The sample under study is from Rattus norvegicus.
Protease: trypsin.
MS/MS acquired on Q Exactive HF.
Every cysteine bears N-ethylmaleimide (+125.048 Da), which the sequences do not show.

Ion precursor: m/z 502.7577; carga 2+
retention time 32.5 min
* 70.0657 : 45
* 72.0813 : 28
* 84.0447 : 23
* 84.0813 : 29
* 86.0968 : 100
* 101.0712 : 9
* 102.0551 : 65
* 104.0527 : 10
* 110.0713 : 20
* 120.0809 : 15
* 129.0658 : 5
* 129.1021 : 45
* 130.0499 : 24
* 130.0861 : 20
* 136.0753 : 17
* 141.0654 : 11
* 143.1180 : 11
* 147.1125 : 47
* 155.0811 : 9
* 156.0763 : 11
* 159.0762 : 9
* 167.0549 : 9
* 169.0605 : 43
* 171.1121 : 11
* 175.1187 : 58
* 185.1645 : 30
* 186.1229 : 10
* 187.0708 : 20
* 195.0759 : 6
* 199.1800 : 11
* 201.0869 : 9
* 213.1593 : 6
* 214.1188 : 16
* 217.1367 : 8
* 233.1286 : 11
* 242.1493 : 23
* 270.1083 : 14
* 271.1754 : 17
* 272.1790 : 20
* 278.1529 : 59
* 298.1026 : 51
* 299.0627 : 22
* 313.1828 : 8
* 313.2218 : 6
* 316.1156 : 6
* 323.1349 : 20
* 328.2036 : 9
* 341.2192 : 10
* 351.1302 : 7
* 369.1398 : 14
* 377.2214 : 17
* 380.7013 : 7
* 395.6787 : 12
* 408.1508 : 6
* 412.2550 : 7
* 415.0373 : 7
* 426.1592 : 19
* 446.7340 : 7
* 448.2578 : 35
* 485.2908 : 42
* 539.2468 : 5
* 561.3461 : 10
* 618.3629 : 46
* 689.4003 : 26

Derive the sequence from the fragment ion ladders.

The 2+ precursor at m/z 502.7577 corresponds to a neutral mass of 1003.501 Da.

Starting from water plus a proton (19.018), the y series reads from the C-terminus:
y1 147.1125: +128.0947 = K
y2 278.1529: +131.0404 = M
y3 377.2214: +99.0685 = V
y4 448.2578: +71.0364 = A
y5 561.3461: +113.0883 = L/I
y6 618.3629: +57.0168 = G
y7 689.4003: +71.0374 = A
Last y ion to whole peptide (MH+): 315.11 = a gap, perhaps C(+125.05) + S, or E + W

The b series is read from the N-terminus and starts from a proton (1.007):
b? 187.0708: +186.0635 = a gap, perhaps W, or A + D, or E + G
b? 316.1156: +129.0448 = E

From these steps alone: [gap 186.0635]EAGLAVMK. L = Leu or Ile.

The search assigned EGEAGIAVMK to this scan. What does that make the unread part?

186.0635 Da is EG, whose residues add up to 186.064.
Its calculated mass is 1003.501 Da, and the precursor gives 1003.501.

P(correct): 99%
Fragment ions: 147.1125 -> y1 +K, 278.1529 -> y2 +M, 377.2214 -> y3 +V, 448.2578 -> y4 +A, 561.3461 -> y5 +I, 618.3629 -> y6 +G, 689.4003 -> y7 +A, 187.0708 -> b2 +EG, 316.1156 -> b3 +E, 129.1021 -> y1-H2O, 130.0861 -> y1-NH3, 169.0605 -> b2-H2O, 298.1026 -> b3-H2O, 369.1398 -> b4-H2O, 426.1592 -> b5-H2O, 539.2468 -> b6-H2O, 102.0551 -> a1, 159.0762 -> a2, 101.0712 -> int AG-CO, 129.0658 -> int AG, 143.1180 -> int GI-CO, 171.1121 -> int GI, 201.0869 -> int EA, 242.1493 -> int AGI, 341.2192 -> int GIAV, 72.0813 -> immonium V, 84.0447 -> immonium E-H2O, 84.0813 -> immonium K-NH3, 86.0968 -> immonium L/I, 104.0527 -> immonium M